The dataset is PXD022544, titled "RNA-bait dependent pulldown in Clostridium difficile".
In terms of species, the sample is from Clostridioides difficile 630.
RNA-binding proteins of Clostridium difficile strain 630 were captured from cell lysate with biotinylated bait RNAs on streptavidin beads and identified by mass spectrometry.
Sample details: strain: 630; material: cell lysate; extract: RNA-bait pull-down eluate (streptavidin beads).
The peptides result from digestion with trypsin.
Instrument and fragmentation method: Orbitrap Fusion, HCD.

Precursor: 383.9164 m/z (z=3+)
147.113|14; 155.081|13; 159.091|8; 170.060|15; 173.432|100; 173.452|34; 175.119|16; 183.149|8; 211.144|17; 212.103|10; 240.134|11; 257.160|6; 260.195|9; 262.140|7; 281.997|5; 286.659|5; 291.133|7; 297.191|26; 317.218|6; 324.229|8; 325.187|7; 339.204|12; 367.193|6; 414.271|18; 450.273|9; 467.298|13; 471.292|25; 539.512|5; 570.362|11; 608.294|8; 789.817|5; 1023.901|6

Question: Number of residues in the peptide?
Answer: Residues: 11.

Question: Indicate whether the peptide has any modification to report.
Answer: No, nothing to report.

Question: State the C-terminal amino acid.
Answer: K = lysine.

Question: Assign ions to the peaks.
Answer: 147.113 -> y1 | 212.103 -> internal GPG | 240.134 -> b2-NH3 | 257.160 -> b2 | 260.195 -> y2 | 317.218 -> y3 | 324.229 -> internal PLI | 325.187 -> internal GPGI | 339.204 -> internal QPL | 414.271 -> y4 | 450.273 -> b4-NH3 | 467.298 -> b4 | 471.292 -> y5 | 570.362 -> y6

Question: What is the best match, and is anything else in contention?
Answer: KQPLIVGPGIK (99%)

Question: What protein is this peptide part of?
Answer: Type III pantothenate kinase (coaX, Q181F7), residues 83 to 93.